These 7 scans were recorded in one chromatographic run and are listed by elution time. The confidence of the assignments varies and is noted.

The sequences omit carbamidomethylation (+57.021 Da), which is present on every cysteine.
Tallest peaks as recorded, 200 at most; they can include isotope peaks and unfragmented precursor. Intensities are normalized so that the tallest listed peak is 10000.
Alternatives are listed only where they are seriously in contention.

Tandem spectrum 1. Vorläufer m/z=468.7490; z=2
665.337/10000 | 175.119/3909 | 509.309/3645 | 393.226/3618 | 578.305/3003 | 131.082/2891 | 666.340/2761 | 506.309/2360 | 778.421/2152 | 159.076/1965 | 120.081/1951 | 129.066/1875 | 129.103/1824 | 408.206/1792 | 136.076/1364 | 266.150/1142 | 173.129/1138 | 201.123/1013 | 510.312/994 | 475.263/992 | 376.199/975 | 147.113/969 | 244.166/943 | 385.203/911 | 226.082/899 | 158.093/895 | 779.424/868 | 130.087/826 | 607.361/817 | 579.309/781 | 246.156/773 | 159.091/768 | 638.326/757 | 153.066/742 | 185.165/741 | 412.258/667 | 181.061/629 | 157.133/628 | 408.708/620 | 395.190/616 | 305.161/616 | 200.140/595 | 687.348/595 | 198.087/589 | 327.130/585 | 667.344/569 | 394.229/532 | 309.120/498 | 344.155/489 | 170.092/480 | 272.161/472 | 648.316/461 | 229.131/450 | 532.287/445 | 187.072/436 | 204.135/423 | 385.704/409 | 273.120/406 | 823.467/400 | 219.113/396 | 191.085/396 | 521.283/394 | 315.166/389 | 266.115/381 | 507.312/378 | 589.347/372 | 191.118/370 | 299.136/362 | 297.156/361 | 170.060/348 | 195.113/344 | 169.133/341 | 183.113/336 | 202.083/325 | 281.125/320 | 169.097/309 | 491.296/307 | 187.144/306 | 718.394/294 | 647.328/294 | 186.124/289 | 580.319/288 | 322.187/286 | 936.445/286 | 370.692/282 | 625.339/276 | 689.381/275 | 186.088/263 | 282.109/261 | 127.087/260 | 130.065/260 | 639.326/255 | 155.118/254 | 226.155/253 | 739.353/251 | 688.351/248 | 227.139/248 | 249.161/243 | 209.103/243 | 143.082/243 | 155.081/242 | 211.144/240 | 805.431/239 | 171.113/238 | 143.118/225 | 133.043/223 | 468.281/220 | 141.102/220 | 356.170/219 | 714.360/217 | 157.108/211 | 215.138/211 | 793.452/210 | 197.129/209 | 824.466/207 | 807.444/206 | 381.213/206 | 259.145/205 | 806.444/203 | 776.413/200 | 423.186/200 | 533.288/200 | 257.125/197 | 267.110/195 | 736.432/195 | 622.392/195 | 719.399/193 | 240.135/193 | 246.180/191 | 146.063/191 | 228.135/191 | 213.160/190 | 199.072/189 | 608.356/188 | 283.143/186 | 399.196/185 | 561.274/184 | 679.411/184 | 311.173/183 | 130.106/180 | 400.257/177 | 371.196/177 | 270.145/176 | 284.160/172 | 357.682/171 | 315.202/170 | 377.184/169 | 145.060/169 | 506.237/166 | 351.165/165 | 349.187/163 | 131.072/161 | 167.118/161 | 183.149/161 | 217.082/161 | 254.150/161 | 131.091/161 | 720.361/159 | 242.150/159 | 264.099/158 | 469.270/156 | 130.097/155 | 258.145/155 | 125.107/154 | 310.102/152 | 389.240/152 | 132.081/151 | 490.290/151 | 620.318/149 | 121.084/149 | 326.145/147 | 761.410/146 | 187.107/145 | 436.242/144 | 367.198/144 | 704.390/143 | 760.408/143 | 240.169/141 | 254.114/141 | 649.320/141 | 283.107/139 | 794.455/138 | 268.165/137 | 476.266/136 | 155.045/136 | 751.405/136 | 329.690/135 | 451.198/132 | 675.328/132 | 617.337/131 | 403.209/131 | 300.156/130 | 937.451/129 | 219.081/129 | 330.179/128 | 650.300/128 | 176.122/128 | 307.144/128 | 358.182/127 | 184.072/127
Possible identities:
* SAISGQAFR, 0.99
PTMs: none; Bonds covered: 7 of 8; Residues the ladder does not order: S1-A2
Fragment assignments:
immonium F	120.081
immonium F isotope	121.084
a2	131.082
int(SG)	145.060
y1-H2O	157.108
y1-NH3	158.093
b2	159.076
y1	175.119
y1 isotope	176.122
int(GQ)	186.088
int(AF-CO)	191.118
int(AF)	219.113
int(ISG-H2O)	240.135
a3	244.166
b3-H2O	254.150
int(GQA)	257.125
int(ISG)	258.145
b3	272.161
int(SGQ)	273.120
y2-NH3	305.161
y2	322.187
int(SGQA)	344.155
y3-NH3	376.199
y3	393.226
y3 isotope	394.229
y4	521.283
y5-NH3	561.274
y5	578.305
y5 isotope	579.309
y6-H2O	647.328
y6-NH3	648.316
y6-NH3 isotope	649.320
y6	665.337
y6 isotope	666.340
y6 2nd isotope	667.344
y7-H2O	760.408
y7	778.421
y7 isotope	779.424
Probable second peptide in the scan: LSNIPPAPK [z=2] - y1 147.113, b2 201.123, b3 315.166, y3 315.202, y4 412.258, y5 509.309, y6 622.392, y7 736.432, y8 823.467

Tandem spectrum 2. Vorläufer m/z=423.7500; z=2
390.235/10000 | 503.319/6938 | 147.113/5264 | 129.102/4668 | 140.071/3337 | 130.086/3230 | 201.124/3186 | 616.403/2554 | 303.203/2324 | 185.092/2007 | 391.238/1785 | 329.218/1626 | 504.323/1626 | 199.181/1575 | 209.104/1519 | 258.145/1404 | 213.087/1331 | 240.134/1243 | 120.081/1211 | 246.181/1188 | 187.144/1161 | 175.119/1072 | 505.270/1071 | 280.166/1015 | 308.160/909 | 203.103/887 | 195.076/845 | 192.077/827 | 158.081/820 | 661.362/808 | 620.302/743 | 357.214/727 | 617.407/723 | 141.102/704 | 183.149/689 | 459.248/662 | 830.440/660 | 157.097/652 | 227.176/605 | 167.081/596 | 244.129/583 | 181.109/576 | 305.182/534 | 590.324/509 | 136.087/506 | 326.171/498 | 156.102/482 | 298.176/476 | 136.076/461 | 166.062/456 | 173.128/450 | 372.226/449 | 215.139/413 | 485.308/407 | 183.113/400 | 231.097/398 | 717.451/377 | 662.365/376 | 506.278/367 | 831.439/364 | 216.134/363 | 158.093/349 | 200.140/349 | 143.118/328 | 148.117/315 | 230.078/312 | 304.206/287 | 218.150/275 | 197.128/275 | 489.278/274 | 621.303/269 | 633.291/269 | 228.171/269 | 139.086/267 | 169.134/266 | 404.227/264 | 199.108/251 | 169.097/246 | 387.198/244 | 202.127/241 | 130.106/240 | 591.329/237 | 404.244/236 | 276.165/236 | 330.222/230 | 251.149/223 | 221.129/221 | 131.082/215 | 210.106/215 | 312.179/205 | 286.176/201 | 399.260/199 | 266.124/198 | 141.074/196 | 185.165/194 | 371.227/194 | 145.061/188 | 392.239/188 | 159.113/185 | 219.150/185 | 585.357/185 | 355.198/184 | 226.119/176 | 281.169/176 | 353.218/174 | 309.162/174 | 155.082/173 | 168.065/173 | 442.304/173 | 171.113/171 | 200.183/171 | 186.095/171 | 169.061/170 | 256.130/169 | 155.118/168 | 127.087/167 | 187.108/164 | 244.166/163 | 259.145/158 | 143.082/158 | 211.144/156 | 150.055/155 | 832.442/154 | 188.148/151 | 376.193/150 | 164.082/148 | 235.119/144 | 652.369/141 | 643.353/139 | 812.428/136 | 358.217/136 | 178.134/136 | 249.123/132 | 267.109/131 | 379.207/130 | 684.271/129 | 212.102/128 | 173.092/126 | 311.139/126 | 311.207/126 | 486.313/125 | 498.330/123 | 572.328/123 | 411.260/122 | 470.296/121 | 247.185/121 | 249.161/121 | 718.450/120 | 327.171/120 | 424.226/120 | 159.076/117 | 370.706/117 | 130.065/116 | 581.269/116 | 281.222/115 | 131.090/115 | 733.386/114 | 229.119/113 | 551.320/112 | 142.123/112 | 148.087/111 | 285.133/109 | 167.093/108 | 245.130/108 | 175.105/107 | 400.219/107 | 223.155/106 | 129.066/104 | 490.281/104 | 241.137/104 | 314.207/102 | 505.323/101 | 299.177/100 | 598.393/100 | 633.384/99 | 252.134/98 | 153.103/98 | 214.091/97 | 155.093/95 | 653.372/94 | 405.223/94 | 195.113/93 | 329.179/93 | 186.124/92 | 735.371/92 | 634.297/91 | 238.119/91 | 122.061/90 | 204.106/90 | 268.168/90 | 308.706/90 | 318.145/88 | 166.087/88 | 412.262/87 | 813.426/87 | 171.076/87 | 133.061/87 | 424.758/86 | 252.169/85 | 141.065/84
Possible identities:
* ETIISGVK, 0.99
PTMs: none; Bonds covered: 7 of 7; Residues the ladder does not order: none
Fragment assignments:
y1-H2O	129.102
y1-NH3	130.086
y1-H2O isotope	130.106
y1-NH3 isotope	131.090
int(SG)	145.061
y1	147.113
y1 isotope	148.117
int(GV)	157.097
int(IS-CO)	173.128
int(IS-H2O)	183.113
y4-NH3^2+	187.108
int(TI-CO)	187.144
int(TI-CO) isotope	188.148
int(TI-H2O)	197.128
int(II-CO)	199.181
int(II-CO) isotope	200.183
int(IS)	201.124
int(IS) isotope	202.127
a2	203.103
a2 isotope	204.106
b2-H2O	213.087
b2-H2O isotope	214.091
int(TI)	215.139
int(SGV-H2O)	226.119
int(II)	227.176
y2-H2O	228.171
b2	231.097
int(ISG-H2O)	240.134
int(ISG-H2O) isotope	241.137
int(SGV)	244.129
int(SGV) isotope	245.130
y2	246.181
y2 isotope	247.185
int(ISG)	258.145
int(ISG) isotope	259.145
y3-NH3	286.176
y3	303.203
y3 isotope	304.206
y6^2+	308.706
int(IIS)	314.207
b3-H2O	326.171
b3-H2O isotope	327.171
int(ISGV)	357.214
int(ISGV) isotope	358.217
int(IISG)	371.227
y4-H2O	372.226
y4	390.235
y4 isotope	391.238
y4 2nd isotope	392.239
y5-H2O	485.308
y5-H2O isotope	486.313
y5	503.319
y5 isotope	504.323
y5 2nd isotope	505.323
y6-H2O	598.393
y6	616.403
y6 isotope	617.407
y7	717.451
y7 isotope	718.450

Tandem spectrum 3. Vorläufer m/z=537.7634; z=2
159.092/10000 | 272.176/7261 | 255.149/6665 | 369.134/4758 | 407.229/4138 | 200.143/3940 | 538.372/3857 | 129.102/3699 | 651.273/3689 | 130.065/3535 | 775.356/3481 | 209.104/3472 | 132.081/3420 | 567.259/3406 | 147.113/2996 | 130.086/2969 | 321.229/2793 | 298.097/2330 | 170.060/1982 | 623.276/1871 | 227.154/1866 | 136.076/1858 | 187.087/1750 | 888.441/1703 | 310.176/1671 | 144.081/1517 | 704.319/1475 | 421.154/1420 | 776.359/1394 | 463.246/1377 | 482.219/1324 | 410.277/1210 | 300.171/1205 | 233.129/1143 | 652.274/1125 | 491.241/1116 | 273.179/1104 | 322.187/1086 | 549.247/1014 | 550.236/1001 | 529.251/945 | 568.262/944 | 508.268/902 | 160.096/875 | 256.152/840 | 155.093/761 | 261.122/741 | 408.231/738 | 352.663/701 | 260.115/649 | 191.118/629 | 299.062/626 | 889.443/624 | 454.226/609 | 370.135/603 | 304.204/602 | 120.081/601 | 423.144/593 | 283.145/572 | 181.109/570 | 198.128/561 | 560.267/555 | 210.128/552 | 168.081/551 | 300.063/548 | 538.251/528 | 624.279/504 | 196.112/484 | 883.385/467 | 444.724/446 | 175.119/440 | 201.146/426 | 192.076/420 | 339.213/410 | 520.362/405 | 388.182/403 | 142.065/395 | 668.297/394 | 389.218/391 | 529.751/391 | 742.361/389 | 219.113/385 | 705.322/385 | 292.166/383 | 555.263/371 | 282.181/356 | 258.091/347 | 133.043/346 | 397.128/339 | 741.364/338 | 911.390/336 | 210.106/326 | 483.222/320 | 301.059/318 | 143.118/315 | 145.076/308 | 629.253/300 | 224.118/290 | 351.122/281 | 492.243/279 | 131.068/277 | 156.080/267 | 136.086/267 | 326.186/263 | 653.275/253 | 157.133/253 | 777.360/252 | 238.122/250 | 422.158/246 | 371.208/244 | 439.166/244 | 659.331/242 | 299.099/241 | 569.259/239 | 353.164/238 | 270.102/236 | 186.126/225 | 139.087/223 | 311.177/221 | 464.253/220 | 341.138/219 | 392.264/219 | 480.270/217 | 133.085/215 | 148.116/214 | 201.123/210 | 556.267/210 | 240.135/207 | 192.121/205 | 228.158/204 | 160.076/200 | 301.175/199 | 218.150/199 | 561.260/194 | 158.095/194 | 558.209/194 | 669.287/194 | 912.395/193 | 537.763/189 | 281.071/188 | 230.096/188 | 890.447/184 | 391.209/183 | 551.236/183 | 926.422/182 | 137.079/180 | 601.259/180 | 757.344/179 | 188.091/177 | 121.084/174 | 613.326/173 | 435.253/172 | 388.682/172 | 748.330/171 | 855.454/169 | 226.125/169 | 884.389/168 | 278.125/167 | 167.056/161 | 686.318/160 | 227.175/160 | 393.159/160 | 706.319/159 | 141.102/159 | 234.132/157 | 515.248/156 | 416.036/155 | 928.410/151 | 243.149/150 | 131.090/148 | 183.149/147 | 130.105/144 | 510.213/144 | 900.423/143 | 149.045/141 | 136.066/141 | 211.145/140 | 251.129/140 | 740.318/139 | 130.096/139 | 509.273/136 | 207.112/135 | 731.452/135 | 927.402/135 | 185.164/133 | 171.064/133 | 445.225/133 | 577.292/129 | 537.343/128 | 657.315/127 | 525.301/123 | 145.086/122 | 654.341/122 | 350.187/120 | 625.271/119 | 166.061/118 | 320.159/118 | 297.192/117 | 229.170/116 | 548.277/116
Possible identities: no peptide assigned

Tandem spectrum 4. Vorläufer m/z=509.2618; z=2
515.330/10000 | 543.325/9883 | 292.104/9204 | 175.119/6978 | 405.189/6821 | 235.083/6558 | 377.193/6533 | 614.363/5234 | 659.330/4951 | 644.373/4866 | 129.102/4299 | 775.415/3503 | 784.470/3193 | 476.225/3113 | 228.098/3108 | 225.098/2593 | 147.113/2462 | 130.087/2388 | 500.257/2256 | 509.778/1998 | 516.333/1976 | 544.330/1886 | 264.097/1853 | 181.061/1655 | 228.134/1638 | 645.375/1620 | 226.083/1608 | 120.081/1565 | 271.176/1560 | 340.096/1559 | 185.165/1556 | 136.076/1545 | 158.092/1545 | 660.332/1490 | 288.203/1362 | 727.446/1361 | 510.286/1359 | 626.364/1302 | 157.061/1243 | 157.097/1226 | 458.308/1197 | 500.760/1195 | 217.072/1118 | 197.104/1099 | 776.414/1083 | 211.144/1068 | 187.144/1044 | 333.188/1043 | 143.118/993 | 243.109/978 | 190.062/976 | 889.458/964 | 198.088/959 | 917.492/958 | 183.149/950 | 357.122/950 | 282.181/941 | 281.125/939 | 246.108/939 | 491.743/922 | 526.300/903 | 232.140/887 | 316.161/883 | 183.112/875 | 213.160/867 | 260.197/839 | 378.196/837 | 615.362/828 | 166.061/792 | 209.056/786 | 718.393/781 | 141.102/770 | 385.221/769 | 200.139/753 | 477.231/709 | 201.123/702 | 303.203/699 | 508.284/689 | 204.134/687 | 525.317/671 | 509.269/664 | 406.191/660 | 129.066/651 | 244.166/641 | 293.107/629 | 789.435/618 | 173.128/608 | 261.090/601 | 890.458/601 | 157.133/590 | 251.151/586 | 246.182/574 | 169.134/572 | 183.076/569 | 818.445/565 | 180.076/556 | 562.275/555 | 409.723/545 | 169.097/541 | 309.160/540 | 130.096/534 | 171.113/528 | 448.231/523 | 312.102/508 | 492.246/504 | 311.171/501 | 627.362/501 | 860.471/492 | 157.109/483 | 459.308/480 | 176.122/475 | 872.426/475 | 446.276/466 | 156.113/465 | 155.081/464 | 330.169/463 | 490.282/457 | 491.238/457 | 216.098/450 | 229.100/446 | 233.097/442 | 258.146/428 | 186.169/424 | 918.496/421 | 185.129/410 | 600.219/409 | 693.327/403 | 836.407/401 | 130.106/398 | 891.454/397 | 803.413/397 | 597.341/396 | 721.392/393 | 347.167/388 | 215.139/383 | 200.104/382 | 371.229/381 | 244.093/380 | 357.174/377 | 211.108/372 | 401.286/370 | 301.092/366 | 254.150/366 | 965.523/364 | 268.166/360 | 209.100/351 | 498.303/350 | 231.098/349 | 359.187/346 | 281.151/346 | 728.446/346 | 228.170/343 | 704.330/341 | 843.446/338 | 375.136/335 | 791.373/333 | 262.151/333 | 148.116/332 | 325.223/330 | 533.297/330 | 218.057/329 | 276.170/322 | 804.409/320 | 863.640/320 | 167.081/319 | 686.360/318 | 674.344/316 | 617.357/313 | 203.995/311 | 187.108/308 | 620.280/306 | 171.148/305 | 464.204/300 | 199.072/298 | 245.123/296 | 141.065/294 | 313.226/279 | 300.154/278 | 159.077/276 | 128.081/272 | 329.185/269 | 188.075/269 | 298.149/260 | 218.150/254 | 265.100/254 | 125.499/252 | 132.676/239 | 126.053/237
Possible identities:
* QNMEGGIIR, 0.99
PTMs: none; Bonds covered: 8 of 8; Residues the ladder does not order: none
Fragment assignments:
y1-H2O	157.109
y1-NH3	158.092
y1	175.119
y1 isotope	176.122
b2-H2O	225.098
b2-NH3	226.083
int(GGI)	228.134
b2	243.109
int(EGG)	244.093
y2-NH3	271.176
y2	288.203
b3-NH3	357.122
int(NME)	375.136
y3	401.286
y4	458.308
y4 isotope	459.308
y5-NH3	498.303
precursor-H2O^2+	500.257
precursor-H2O^2+ isotope	500.760
y5	515.330
y5 isotope	516.333
y6-H2O	626.364
y6-H2O isotope	627.362
y6	644.373
y6 isotope	645.375
y7	775.415
y7 isotope	776.414
y8-NH3	872.426
y8	889.458
y8 isotope	890.458
y8 2nd isotope	891.454

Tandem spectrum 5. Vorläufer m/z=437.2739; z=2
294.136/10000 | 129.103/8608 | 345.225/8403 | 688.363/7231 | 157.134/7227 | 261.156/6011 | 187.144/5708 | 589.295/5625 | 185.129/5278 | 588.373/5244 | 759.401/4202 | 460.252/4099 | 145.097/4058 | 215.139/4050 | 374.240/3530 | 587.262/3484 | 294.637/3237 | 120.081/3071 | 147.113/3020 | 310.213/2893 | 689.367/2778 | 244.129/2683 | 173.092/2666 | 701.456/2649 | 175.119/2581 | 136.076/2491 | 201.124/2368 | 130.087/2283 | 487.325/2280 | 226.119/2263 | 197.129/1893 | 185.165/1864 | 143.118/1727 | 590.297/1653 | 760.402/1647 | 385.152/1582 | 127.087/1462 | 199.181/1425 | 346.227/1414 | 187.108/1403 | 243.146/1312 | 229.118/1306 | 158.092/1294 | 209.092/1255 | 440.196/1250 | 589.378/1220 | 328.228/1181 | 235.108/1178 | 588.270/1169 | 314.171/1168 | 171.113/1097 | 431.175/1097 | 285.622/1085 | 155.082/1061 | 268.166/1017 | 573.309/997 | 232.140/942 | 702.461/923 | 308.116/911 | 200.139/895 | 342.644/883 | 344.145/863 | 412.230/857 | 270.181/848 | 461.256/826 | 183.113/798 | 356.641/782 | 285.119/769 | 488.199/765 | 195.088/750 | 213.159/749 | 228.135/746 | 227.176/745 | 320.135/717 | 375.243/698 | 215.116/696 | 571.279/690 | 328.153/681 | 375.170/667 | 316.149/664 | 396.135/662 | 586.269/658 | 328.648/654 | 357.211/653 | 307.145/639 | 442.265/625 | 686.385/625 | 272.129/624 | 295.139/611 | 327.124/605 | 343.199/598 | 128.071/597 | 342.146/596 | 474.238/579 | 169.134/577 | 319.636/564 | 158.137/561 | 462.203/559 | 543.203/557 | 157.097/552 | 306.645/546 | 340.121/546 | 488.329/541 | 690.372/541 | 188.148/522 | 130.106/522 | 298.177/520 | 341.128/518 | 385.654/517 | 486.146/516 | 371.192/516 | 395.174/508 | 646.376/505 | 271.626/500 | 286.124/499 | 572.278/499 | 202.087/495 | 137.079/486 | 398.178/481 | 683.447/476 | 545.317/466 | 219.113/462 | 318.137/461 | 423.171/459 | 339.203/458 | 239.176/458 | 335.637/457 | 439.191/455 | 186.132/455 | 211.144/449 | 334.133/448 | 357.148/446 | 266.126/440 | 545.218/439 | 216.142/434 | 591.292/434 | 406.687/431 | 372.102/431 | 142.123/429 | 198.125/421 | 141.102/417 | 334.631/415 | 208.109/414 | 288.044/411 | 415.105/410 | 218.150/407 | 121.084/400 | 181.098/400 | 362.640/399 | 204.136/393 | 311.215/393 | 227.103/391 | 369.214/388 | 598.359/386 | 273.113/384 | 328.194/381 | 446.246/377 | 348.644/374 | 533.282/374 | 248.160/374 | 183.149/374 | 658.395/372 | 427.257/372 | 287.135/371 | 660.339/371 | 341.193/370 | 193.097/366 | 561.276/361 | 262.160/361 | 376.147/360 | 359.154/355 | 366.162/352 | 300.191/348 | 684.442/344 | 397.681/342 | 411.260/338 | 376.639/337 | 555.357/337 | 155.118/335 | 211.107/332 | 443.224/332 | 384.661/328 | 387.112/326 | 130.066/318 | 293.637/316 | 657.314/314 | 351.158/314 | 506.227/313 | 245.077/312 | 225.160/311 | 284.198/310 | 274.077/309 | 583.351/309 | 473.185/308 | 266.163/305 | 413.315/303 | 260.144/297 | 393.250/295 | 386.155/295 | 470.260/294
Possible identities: none found

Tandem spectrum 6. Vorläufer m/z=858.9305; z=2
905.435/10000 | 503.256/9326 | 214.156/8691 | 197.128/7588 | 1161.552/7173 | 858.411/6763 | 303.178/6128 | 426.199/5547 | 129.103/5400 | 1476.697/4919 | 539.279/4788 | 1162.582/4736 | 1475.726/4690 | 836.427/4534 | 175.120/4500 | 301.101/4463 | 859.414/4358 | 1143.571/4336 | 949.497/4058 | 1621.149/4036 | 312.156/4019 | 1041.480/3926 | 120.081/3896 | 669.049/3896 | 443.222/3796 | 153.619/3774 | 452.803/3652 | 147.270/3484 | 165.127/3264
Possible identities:
* QISNLQQSISDAEQR, 0.95
PTMs: none; Bonds covered: 7 of 14; Residues the ladder does not order: Q1-I2, S3-N4, S8-D11, A12-E13
Fragment assignments:
y1	175.120
a2	214.156
y2	303.178
b3-NH3	312.156
b4-NH3	426.199
b4	443.222
y4	503.256
b5-NH3	539.279
y8	905.435
y10	1161.552
y13	1475.726

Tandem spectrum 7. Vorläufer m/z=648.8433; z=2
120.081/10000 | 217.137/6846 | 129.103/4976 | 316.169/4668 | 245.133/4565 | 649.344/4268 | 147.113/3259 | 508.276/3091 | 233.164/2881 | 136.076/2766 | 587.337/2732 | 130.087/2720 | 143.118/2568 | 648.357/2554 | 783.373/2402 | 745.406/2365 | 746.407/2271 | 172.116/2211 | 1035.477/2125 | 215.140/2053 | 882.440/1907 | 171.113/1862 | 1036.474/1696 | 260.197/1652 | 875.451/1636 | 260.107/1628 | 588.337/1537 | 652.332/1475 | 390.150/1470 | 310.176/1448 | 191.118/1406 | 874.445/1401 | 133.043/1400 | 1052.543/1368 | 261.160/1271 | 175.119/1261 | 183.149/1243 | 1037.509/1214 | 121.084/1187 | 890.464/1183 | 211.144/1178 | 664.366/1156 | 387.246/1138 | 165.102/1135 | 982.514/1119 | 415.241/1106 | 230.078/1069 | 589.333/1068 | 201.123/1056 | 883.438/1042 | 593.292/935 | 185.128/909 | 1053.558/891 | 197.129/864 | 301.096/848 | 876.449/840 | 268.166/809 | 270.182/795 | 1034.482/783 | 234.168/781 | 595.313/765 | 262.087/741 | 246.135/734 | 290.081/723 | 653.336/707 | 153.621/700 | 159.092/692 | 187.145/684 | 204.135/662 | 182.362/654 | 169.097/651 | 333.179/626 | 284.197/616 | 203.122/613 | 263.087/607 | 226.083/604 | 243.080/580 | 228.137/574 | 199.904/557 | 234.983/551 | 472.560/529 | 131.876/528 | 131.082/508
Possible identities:
* MLAVVMGSPTYK, 0.90
PTMs: none; Bonds covered: 9 of 11; Residues the ladder does not order: M1-L2, P9-T10
Fragment assignments:
y1-H2O	129.103
y1-NH3	130.087
immonium Y	136.076
y1	147.113
a2	217.137
b2	245.133
b2 isotope	246.135
int(AVV)	270.182
int(LAV)	284.197
y2	310.176
b3	316.169
a4	387.246
b4	415.241
y4	508.276
y5	595.313
y6	652.332
y6 isotope	653.336
y7	783.373
y8	882.440
y8 isotope	883.438
y10	1052.543

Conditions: Experimental condition: organism: Clostridium kluyveri-dominated enrichment culture; material: cell pellet; medium: mineral medium. The digestion used trypsin. The peptide ions were fragmented by HCD; the mass spectrometer was Q Exactive.